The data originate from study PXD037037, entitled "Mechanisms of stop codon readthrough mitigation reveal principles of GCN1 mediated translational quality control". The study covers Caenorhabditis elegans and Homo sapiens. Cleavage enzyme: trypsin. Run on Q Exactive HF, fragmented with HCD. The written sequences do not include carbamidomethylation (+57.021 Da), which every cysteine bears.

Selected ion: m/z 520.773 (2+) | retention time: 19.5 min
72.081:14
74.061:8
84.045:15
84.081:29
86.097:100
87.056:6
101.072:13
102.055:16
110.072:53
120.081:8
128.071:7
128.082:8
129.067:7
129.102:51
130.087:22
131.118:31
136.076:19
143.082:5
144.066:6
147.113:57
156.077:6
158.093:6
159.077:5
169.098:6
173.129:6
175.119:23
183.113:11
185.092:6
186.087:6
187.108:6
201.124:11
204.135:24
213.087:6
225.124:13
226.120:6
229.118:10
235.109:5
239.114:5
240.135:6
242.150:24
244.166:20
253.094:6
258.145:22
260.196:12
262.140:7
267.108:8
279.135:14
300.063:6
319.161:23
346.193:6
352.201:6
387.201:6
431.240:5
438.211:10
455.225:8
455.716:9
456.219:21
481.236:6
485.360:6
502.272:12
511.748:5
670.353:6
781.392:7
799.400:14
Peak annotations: 147.11 [y1]; 204.14 [y2]; 319.16 [y3]; 456.22 [y4]; 670.35 [y6]; 799.40 [y7]; 242.15 [b2]; 129.10 [y1-H2O]; 130.09 [y1-NH3]; 187.11 [y2-NH3]; 438.21 [y4-H2O]; 781.39 [y7-H2O]; 455.23 [y8-H2O^2]; 455.72 [y8-NH3^2]; 225.12 [b2-NH3]; 253.09 [HN[Deamidated] internal]; 352.20 [TIH internal]; 74.06 [Imm-T]; 84.05 [Imm-E-H2O]; 84.08 [Imm-K-NH3]; 86.10 [Imm-L/I]; 101.07 [Imm-Q]; 102.06 [Imm-E]; 110.07 [Imm-H]
Top candidate: LQETIHN[Deamidated]GK [firm]
Monoisotopic mass: 1039.5298 Da | Bonds covered: 6 of 8 | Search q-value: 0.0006 | From protein: Vacuolar protein sorting-associated protein 13 (vps-13a, Q94010) | Position in protein: 233-241 | Organism: Caenorhabditis elegans | Observed mass: 1039.531 Da | Residues the ladder does not order: L1-Q2, T4-I5